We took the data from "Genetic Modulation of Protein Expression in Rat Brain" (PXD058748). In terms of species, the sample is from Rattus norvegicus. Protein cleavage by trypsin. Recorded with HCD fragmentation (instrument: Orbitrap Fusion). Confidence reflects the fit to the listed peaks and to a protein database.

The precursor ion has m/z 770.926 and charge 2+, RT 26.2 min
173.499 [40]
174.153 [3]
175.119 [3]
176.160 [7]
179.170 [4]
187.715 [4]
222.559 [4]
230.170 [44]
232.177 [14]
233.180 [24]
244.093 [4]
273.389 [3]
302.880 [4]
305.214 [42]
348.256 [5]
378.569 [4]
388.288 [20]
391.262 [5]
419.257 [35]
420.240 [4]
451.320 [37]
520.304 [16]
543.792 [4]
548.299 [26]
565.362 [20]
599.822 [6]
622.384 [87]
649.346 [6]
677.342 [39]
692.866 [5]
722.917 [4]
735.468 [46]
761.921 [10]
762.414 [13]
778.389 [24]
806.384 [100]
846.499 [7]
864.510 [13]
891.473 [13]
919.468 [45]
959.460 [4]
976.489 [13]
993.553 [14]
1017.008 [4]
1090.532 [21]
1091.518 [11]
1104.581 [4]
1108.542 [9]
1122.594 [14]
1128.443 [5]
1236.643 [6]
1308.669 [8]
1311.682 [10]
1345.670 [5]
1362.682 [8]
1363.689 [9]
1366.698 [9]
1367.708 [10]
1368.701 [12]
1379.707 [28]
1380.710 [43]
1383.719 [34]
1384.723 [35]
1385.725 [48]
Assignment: [TMTpro]-NEEEIGNK[TMTpro], 0.99
Chemical formula: C53[13C]14H111N13[15N]4O23
Calculated monoisotopic mass: 1539.8390 Da
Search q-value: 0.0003
Protein match: RUN and FYVE domain containing 2 (Rufy2, A0A0G2K4D6)
Protein's organism: Rattus norvegicus
Measured neutral mass: 1539.837 Da
Residues the ladder does not order: none
Peak labels:
173.499 [40] [n/a]
174.153 [3] [n/a]
175.119 [3] [n/a]
176.160 [7] [n/a]
179.170 [4] [n/a]
187.715 [4] [n/a]
222.559 [4] [n/a]
230.170 [44] [n/a]
232.177 [14] [n/a]
233.180 [24] [n/a]
244.093 [4] [n/a]
273.389 [3] [n/a]
302.880 [4] [n/a]
305.214 [42] [whole tag]
348.256 [5] [n/a]
378.569 [4] [n/a]
388.288 [20] [n/a]
391.262 [5] [a1]
419.257 [35] [b1]
420.240 [4] [n/a]
451.320 [37] [y1]
520.304 [16] [a2]
543.792 [4] [n/a]
548.299 [26] [b2]
565.362 [20] [y2]
599.822 [6] [n/a]
622.384 [87] [y3]
649.346 [6] [a3]
677.342 [39] [b3]
692.866 [5] [n/a]
722.917 [4] [n/a]
735.468 [46] [y4]
761.921 [10] [precursor-H2O++]
762.414 [13] [precursor-NH3++]
778.389 [24] [a4]
806.384 [100] [b4]
846.499 [7] [y5-H2O]
864.510 [13] [y5]
891.473 [13] [a5]
919.468 [45] [b5]
959.460 [4] [b6-NH3]
976.489 [13] [b6]
993.553 [14] [y6]
1017.008 [4] [n/a]
1090.532 [21] [b7]
1091.518 [11] [n/a]
1104.581 [4] [y7-H2O]
1108.542 [9] [n/a]
1122.594 [14] [y7]
1128.443 [5] [n/a]
1236.643 [6] [n/a]
1308.669 [8] [n/a]
1311.682 [10] [n/a]
1345.670 [5] [n/a]
1362.682 [8] [n/a]
1363.689 [9] [n/a]
1366.698 [9] [n/a]
1367.708 [10] [n/a]
1368.701 [12] [n/a]
1379.707 [28] [n/a]
1380.710 [43] [n/a]
1383.719 [34] [n/a]
1384.723 [35] [n/a]
1385.725 [48] [n/a]